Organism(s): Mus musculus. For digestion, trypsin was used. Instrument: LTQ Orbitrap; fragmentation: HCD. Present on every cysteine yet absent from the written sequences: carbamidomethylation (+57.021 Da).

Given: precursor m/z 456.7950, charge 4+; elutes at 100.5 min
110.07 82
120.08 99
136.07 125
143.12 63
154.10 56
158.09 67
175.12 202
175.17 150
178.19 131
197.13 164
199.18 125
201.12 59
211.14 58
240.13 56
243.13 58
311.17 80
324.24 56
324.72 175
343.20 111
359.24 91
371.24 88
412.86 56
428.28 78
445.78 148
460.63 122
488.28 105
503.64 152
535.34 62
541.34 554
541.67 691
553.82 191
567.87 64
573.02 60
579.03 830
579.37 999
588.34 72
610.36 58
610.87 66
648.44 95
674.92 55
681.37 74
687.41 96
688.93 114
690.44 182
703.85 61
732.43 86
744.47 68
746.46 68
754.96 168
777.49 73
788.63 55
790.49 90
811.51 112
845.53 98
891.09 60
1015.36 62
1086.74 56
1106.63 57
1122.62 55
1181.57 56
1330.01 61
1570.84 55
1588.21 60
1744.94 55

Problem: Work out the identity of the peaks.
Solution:
mz,ion
175.12,y1 +R
359.24,y3 +IA
488.28,y4 +E
648.44,y5 +K[Dimethyl:2H(4)]
324.72,y5^2
777.49,y6 +E
445.78,y7^2 +I
1106.63,y9 +SE
553.82,y9^2
610.36,y10^2 +I
690.44,y11^2 +K[Dimethyl:2H(4)]
460.63,y11^3
754.96,y12^2 +E
503.64,y12^3
811.51,y13^2 +L
541.34,y13^3
579.03,y14^3 +I
158.09,y1-NH3
746.46,y12-NH3^2
175.17,a2
201.12,int. IS
243.13,int. LE
541.67,y13^3 iso1
579.37,y14^3 iso1
610.87,y10^2 iso1

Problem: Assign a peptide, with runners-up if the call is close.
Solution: [Dimethyl:2H(4)]-GILEK[Dimethyl:2H(4)]ISEIEK[Dimethyl:2H(4)]EIAR, probability 90%

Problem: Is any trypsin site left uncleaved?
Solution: Zero.

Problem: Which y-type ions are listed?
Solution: y1, y3, y4, y5, y6, y7, y9, y10, y11, y12, y13 and y14.

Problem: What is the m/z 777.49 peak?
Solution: For m/z 777.49, the assignment is y6: the last 6 residues (EKEIAR), charge 1+.

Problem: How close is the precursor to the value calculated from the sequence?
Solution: The calculated m/z is 456.7953, so the error is -0.7 ppm.